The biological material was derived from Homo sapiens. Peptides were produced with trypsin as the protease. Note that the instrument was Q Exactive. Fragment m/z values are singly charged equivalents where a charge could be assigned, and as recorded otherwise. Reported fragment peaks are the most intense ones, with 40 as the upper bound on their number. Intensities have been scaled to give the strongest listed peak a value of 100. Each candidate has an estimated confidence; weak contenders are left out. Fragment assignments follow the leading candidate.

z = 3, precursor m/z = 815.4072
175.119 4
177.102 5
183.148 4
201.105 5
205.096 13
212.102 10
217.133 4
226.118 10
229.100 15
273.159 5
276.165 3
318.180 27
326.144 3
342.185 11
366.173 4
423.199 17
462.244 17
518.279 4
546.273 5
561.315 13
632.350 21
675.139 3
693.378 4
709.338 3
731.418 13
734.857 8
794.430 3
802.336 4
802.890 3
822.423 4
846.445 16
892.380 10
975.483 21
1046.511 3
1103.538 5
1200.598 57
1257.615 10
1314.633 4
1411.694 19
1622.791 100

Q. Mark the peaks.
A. {"y1": 175.12, "a2": 177.10, "int. PM-CO": 201.11, "b2": 205.10, "int. PGG": 212.10, "int. PGA": 226.12, "int. PM": 229.10, "y2": 276.17, "b3": 318.18, "int. PML": 342.19, "int. PGGPG": 366.17, "int. PGGPGG": 423.20, "y3": 462.24, "y4": 561.32, "y5": 632.35, "b6": 709.34, "y6": 731.42, "y15++": 734.86, "a7": 794.43, "y17-H2O++": 802.89, "b7": 822.42, "y7": 846.45, "y8": 975.48, "y9": 1046.51, "y10": 1103.54, "y11": 1200.60, "y12": 1257.62, "y13": 1314.63, "y14": 1411.69, "y17": 1622.79}

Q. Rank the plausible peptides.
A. GFIYPMLPGGPGGPGAEDVAVWTR - secure, 99%

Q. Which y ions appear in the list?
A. y1, y2, y3, y4, y5, y6, y7, y8, y9, y10, y11, y12, y13, y14, y15 and y17.

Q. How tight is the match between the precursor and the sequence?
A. The theoretical value, m/z 815.4071, yields a relative error of +0.1 ppm.

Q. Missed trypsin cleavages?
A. Zero missed sites.